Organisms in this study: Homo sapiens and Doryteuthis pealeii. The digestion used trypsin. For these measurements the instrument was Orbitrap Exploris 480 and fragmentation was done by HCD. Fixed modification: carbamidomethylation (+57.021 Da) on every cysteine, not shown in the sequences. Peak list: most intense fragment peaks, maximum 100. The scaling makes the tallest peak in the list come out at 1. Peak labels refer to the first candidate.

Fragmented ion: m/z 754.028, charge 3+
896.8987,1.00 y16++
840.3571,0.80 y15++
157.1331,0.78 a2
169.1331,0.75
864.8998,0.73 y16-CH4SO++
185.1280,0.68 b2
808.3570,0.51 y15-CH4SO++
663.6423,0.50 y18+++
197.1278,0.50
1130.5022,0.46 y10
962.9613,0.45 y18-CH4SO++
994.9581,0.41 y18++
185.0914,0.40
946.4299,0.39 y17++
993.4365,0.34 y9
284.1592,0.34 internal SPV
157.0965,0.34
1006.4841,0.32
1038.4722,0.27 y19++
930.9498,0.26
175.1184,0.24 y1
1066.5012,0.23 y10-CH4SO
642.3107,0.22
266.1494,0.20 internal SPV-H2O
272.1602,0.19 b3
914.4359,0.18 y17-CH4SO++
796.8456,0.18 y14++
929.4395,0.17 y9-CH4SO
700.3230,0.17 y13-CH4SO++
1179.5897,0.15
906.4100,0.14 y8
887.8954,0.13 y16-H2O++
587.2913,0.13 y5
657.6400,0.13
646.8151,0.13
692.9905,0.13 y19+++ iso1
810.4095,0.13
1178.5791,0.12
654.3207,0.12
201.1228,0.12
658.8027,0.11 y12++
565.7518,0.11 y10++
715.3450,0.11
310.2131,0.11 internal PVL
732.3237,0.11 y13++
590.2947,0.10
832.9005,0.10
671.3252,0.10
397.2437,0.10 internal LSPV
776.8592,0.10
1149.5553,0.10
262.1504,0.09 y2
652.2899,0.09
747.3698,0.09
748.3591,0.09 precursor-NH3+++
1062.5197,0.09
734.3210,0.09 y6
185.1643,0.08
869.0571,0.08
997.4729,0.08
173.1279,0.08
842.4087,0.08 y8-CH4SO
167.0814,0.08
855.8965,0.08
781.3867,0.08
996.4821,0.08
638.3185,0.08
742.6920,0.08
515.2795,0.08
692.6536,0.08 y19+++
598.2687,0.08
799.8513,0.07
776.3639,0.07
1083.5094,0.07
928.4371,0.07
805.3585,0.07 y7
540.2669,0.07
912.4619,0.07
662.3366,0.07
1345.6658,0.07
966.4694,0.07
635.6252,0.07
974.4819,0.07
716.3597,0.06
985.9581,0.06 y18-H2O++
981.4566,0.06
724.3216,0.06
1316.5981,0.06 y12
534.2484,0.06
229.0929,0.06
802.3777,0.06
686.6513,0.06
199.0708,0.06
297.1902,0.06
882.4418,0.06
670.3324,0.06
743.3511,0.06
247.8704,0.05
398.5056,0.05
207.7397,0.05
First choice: ALSPVLSEM[+15.9949]SVHSTAM[+15.9949]SHTSR
Confidence: very strong
Close rivals: -
Explained intensity: 60%
Protein match: Neurofilament protein (NF220, Q25388)
Neutral mass: 2259.062 Da